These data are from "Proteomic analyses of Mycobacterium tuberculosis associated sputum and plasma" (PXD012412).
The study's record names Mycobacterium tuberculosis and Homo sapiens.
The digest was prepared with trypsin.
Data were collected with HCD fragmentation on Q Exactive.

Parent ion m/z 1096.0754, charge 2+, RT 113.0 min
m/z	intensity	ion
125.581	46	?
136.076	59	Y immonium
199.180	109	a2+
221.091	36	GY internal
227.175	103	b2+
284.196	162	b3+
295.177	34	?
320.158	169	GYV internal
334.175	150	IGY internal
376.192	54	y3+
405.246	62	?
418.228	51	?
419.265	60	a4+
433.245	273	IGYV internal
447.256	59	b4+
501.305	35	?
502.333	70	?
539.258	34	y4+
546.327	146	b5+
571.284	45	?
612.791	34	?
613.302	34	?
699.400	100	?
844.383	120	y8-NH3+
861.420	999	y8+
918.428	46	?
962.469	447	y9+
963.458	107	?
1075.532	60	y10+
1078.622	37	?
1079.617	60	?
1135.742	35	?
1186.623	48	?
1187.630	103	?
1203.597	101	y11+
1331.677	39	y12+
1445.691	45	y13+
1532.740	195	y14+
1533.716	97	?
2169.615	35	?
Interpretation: IIGYVISNQQITPGPAYSNR (confidence 0.99)
Modifications: none; Chemical formula: C98H155N27O30; Theoretical neutral mass: 2190.1433 Da; Bonds covered: 13 of 19; Source protein: Cell adhesion molecule CEACAM8 (CEACAM8, P31997); Protein positions: 79-98; Taxon: Homo sapiens